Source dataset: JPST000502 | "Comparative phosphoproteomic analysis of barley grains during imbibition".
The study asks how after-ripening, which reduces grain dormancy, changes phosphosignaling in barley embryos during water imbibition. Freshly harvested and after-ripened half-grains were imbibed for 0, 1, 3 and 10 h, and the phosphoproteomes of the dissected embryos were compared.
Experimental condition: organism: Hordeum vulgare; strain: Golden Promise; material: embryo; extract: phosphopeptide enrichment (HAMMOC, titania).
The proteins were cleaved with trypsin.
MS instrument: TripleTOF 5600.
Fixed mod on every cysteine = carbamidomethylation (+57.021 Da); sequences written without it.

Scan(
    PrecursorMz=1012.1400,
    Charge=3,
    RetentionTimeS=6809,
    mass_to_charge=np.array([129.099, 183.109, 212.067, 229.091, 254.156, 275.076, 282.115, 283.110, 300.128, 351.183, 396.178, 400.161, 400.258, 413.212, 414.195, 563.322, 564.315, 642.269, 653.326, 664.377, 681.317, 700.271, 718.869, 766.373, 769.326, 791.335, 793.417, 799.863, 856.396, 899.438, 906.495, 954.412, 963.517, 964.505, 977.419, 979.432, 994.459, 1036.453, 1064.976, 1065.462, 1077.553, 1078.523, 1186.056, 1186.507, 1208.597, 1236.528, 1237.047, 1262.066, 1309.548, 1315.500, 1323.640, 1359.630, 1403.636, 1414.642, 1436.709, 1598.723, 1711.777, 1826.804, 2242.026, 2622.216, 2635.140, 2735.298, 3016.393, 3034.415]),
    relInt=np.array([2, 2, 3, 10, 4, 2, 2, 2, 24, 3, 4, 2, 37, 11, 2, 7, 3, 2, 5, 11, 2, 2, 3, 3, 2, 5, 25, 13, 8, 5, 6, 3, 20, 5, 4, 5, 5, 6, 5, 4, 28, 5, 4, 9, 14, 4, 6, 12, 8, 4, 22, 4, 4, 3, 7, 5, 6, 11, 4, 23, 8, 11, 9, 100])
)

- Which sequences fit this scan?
  NNAIVCNIGHFDNEIDMNGLETYPGVK
Estimated probability: 99%
Close rivals: nothing close

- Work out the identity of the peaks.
  prec	3034.415
y4	400.258
y10	1077.553
y7	793.417
b3	300.128
y23	2622.216
y12	1323.640
y9	963.517
y11	1208.597
b14 2+	799.863
y22 2+	1262.066
b4	413.212
y6	664.377
b16	1826.804
y24	2735.298
b2	229.091
b23	2635.140
b15 2+	856.396
b23-NH3 2+	1309.548
y13	1436.709
y5	563.322
y8	906.495
b18 2+	1036.453
b15	1711.777
b14-NH3 2+	791.335
b17 2+	979.432
b19 2+	1064.976
b14	1598.723
b8	899.438
y24-NH3 2+	1359.630
y25 2+	1403.636
b22 2+	1236.528
b20	2242.026
b2-NH3	212.067
y13 2+	718.869
b3-H2O	282.115
int(HFD)	400.161
b7-NH3	769.326

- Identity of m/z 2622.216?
  m/z 2622.216 is y23: the last 23 residues (VCNIGHFDNEIDMNGLETYPGVK), charge 1+.

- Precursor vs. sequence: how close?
  The error is +0.7 ppm relative to the theoretical m/z of 1012.1393.

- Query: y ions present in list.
  y4, y5, y6, y7, y8, y9, y10, y11, y12, y13, y22, y23, y24 and y25.